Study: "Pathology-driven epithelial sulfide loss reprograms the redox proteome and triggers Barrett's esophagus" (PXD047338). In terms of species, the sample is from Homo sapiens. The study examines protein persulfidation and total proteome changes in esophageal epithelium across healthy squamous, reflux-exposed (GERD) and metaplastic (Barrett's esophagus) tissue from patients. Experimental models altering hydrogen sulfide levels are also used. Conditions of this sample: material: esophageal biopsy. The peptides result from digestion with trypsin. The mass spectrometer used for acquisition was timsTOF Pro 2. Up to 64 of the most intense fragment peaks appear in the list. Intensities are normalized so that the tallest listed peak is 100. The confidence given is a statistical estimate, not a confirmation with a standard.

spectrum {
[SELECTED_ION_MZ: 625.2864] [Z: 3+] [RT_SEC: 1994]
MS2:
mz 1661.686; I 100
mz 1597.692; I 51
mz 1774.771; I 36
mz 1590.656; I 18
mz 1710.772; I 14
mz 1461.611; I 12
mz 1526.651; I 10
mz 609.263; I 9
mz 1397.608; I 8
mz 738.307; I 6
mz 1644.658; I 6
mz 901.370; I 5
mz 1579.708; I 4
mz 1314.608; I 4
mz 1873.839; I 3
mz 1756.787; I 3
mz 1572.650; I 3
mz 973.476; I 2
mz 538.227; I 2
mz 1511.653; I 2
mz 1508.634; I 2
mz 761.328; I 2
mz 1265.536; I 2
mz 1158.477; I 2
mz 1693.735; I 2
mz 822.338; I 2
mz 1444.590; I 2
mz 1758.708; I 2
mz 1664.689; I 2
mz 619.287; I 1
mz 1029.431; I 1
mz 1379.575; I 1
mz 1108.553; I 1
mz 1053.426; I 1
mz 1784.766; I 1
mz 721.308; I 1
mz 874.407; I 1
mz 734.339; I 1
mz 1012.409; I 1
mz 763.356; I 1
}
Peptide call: VLAEM[Oxidation]REQYEAM[Dioxidation]AER (80%)
Observed mass: 1872.837 Da
Assignments: {"1661.69": "y13", "1597.69": "y13-CH4SO", "1774.77": "y14", "1590.66": "y12", "1710.77": "y14-CH4SO", "1461.61": "y11", "1526.65": "y12-CH4SO", "609.26": "y5", "1397.61": "y11-CH4SO", "738.31": "y6", "1644.66": "y13-NH3", "901.37": "y7", "1873.84": "parent", "1572.65": "y12-H2O", "973.48": "b8", "538.23": "y4", "1158.48": "y9", "822.34": "y13-H2O^2", "1444.59": "y11-NH3", "619.29": "parent-H2O^3", "1029.43": "y8", "1012.41": "y8-NH3"}